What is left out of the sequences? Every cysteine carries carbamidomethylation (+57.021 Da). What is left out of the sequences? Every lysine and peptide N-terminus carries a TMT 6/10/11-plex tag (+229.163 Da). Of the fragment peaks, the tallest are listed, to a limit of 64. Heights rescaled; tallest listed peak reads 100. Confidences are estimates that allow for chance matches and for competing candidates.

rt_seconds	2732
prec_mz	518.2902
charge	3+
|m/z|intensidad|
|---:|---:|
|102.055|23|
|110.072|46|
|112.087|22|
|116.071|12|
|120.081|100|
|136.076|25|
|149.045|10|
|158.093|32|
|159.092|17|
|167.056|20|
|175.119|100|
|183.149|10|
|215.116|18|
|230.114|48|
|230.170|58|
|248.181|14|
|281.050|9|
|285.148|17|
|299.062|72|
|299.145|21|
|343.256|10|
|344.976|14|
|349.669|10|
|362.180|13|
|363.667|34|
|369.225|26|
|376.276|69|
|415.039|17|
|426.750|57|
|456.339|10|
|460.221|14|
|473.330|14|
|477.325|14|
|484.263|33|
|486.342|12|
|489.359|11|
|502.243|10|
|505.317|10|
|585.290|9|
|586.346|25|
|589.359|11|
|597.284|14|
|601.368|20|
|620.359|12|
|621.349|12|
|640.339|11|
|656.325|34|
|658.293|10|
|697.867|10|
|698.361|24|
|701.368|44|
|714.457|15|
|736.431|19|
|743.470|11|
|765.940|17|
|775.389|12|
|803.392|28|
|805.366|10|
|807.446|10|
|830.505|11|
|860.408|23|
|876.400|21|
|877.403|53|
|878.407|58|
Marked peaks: 175.119 [y1], 486.342 [y4], 601.368 [y5], 714.457 [y6], 460.221 [b2], 597.284 [b3], 299.145 [b3++], 363.667 [b4++], 640.339 [b9++], 158.093 [y1-NH3], 102.055 [imm E], 110.072 [imm H], 112.087 [imm R-NH3], 230.170 [intact tag]
Best hit: DDHELIDVLVR
Confidence: secure
Lower-ranked matches: none found
PTMs: only the fixed ones
Precursor error: +1.8 ppm
Intensity explained: 27%
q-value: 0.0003
From protein: SKI3 subunit of superkiller complex (Skic3, D3ZL50)
Neutral mass: 1551.849 Da
Order not shown by the fragments: D1-D2, V8-L9

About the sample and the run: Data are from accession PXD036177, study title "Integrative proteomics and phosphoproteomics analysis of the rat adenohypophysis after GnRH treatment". Sample species: Rattus norvegicus. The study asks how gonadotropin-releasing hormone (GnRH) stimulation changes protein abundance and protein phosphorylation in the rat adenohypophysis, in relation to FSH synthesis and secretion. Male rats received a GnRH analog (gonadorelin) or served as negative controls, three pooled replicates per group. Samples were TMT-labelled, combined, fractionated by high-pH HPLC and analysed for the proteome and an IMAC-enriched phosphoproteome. Sample conditions: material: adenohypophysis; multiplexed conditions: negative control and GnRH (gonadorelin) treated. The protease used was trypsin. The mass spectrometer used was Q Exactive HF, with HCD as the fragmentation method.